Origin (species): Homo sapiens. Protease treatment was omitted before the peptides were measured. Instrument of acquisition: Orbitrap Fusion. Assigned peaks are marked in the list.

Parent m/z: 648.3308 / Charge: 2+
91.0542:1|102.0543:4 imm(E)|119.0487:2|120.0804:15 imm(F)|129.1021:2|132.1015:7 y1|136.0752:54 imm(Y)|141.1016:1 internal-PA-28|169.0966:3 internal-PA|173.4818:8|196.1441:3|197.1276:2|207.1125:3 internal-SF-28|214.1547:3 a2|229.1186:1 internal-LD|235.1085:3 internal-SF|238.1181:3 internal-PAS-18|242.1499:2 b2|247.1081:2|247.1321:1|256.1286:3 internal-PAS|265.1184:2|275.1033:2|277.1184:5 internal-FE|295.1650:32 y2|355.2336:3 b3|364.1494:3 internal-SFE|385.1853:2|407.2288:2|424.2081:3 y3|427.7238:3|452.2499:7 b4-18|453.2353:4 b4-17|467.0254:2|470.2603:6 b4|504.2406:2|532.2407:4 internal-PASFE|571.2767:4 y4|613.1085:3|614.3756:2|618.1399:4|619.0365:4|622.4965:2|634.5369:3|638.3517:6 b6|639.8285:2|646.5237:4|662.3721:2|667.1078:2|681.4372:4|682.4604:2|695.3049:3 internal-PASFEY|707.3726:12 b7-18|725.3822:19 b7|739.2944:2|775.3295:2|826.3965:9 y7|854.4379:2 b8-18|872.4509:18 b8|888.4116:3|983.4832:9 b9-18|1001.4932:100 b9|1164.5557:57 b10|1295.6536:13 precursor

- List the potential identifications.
  1. QLLDPASFEYL (confidence 99%)

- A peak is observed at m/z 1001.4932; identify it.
  It is b9 at m/z 1001.4932: the first 9 residues (QLLDPASFE), charge 1+.

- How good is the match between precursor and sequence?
  The computed m/z is 648.3295; the error is therefore +1.9 ppm.